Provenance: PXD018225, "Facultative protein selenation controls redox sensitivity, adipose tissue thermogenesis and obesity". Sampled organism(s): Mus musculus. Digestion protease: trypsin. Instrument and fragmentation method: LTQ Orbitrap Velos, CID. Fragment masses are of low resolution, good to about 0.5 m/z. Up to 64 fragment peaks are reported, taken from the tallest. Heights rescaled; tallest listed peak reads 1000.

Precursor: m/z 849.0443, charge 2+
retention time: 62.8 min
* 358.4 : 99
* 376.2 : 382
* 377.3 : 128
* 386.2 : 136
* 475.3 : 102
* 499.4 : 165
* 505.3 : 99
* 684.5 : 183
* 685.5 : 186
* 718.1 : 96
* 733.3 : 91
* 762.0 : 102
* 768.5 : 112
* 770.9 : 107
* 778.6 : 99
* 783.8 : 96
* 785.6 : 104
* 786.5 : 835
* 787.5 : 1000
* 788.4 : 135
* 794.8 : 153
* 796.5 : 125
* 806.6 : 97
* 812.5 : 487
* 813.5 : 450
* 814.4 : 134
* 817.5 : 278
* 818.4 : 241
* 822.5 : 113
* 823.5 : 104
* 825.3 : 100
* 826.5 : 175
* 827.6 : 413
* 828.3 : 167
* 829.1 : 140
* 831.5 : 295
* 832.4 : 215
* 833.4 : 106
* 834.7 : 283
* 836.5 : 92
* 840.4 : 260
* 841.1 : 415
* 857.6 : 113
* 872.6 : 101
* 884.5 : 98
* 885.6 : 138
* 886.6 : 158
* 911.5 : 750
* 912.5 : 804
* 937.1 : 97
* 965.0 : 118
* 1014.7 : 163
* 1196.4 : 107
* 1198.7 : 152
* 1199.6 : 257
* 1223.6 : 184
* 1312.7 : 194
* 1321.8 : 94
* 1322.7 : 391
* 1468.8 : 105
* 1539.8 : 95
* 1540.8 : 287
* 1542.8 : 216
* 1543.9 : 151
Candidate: (+229.16)-GVLGQQVPTLVK(+229.16) 99%
PTMs: a TMT 6/10/11-plex tag on the N-terminus and a TMT 6/10/11-plex tag on K12 | Elemental formula: C72[13C]8H139N17[15N]2O20 | Calculated monoisotopic mass: 1696.0653 Da | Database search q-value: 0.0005 | Measured neutral mass: 1696.074 Da
Peak identities: 358.4 is a2 or y1-H2O, 376.2 is y1, 377.3 is y1 13C, 386.2 is b2, 475.3 is y2, 499.4 is b3, 684.5 is b5, 768.5 is y5-H2O, 786.5 is y5, 812.5 is b6, 885.6 is y6, 911.5 is b7, 1198.7 is y9, 1321.8 is b11